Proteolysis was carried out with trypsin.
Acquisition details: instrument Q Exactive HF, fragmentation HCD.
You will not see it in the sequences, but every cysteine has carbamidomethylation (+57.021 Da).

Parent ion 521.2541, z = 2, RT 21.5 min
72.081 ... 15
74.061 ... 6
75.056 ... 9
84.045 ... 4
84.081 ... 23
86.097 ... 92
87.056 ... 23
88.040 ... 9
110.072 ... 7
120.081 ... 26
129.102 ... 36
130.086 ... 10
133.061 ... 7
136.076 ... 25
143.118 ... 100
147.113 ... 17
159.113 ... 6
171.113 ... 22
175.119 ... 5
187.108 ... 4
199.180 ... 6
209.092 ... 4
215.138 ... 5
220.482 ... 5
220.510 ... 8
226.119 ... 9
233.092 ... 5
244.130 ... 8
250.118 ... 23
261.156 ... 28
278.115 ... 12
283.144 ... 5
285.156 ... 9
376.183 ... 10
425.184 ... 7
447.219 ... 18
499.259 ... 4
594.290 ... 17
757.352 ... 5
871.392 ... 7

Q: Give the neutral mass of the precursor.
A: The m/z less the proton mass (1.00728), all multiplied by 2, is 1040.494 Da.

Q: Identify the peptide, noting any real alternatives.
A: GINYFADNK
Confidence in the match: secure

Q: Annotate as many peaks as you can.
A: immonium K-NH3 at 84.081 | immonium L/I at 86.097 | immonium N at 87.056 | immonium D at 88.040 | immonium F at 120.081 | y1-H2O at 129.102 | y1-NH3 at 130.086 | immonium Y at 136.076 | a2 at 143.118 | y1 at 147.113 | b2 at 171.113 | y2-NH3 at 244.130 | int. NY-CO at 250.118 | y2 at 261.156 | int. NY at 278.115 | b3 at 285.156 | y3 at 376.183 | int. NYF at 425.184 | y4 at 447.219 | y5 at 594.290 | y6 at 757.352 | y7 at 871.392

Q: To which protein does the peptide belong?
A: histone acetyltransferase (PF3D7_0823300, Q8IB67), residues 1318 to 1326.

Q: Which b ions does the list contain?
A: b2 and b3.

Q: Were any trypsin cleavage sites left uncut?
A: Missed sites: 0.

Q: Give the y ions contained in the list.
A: y1, y2, y3, y4, y5, y6 and y7.